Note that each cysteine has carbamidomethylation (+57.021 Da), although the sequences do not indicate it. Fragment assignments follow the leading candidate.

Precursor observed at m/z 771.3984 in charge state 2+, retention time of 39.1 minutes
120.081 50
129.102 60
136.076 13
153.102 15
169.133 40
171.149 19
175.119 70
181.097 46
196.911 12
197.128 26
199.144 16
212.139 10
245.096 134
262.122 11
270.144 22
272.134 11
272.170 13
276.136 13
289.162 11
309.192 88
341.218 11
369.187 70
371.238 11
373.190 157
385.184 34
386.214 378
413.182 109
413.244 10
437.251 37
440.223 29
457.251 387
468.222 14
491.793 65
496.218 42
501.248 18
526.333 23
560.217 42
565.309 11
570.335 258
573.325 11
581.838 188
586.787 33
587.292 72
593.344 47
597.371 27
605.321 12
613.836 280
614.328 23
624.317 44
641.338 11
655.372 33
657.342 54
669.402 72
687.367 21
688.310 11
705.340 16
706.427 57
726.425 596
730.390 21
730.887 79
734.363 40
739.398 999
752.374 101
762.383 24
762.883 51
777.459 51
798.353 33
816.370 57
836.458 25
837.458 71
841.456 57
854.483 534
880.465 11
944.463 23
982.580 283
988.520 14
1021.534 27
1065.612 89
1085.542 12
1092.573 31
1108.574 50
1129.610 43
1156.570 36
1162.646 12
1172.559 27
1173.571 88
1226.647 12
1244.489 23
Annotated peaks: F immonium 120.081; y_1 175.119; internal PM[Oxidation] 245.096; y_2-NH3 272.134; internal M[Oxidation]K 276.136; y_2 289.162; internal GVIA 341.218; y_3-NH3 369.187; internal PM[Oxidation]K 373.190; a_4 385.184; y_3 386.214; b_4 413.182; y_4-NH3 440.223; y_4 457.251; y_9^2 491.793; b_5-CH4SO 496.218; internal PM[Oxidation]KQ 501.248; b_5 560.217; y_10^2 565.309; y_5 570.335; y_11-CH4SO^2 581.838; y_11-NH3^2 605.321; y_11^2 613.836; b_6-CH4SO 624.317; y_12-CH4SO^2 655.372; internal PM[Oxidation]KQGV 657.342; y_6 669.402; y_12^2 687.367; b_6 688.310; y_7 726.425; parent-CH4SO^2 739.398; b_7-CH4SO 752.374; parent-NH3^2 762.883; b_7-H2O 798.353; b_7 816.370; y_8-NH3 837.458; y_8 854.483; y_9 982.580; y_10-CH4SO 1065.612; b_10 1085.542; y_10 1129.610; b_11 1156.570
What it could be:
  [Gln->pyro-Glu]-QGFPM[Oxidation]KQGVIAPNR	99%
Modified residues: cyclisation to pyroglutamate on the N-terminus and oxidation on M5
Monoisotopic mass: 1540.7820 Da
Mass error: +0.1 ppm
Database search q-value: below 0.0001
From protein: 40S ribosomal protein S6 (SMACR_06262, A0A8S8ZJN1)
Residues: 40-53
Order taken from the database: Q1-G2

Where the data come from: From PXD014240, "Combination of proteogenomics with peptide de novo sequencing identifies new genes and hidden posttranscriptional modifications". Sampled organism(s): Sordaria macrospora. Conditions of this sample: strain: R19027 (wild type); genotype: wild type; genome: PRJNA391581; material: mycelium; time: 7 days; medium: BMM liquid medium; method: trypsin digestion, pH 8. Digestion protease: trypsin.